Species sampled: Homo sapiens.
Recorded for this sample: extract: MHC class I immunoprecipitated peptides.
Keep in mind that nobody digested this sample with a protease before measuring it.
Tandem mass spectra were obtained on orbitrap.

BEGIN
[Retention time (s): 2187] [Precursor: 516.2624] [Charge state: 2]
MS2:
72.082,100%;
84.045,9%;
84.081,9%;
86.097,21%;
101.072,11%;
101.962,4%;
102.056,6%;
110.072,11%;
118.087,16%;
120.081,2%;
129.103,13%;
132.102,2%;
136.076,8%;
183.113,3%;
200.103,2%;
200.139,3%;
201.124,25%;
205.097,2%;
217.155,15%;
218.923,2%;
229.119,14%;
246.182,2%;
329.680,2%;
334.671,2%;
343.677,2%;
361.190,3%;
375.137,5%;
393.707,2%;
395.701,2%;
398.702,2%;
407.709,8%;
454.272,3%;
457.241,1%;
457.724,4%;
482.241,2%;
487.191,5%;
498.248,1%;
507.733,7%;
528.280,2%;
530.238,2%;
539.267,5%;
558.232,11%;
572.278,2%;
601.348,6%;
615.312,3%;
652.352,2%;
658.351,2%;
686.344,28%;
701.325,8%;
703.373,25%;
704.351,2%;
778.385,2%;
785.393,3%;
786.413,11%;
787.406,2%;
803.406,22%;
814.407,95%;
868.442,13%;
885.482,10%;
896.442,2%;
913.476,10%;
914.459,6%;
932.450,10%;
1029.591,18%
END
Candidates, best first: {"VESDFHAKV": "confident, 99%"}
Modifications: none; Elemental formula: C46H70N12O15; Theoretical neutral mass: 1030.5084 Da; Bond coverage: 5 of 8; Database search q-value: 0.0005; Protein match: Terminal uridylyltransferase 4 (TUT4, Q5TAX3); Organism: Homo sapiens; Measured neutral mass: 1030.510 Da; Order not shown by the fragments: S3-D4, F5-A7
Ion assignments: [(72.082, "immonium V"), (84.045, "immonium E-H2O"), (84.081, "immonium K-NH3"), (102.056, "immonium E"), (110.072, "immonium H"), (118.087, "y1"), (120.081, "immonium F"), (201.124, "a2"), (229.119, "b2"), (246.182, "y2"), (457.724, "b8++"), (487.191, "SDFH internal"), (601.348, "y5"), (785.393, "y7-H2O"), (803.406, "y7"), (932.450, "y8")]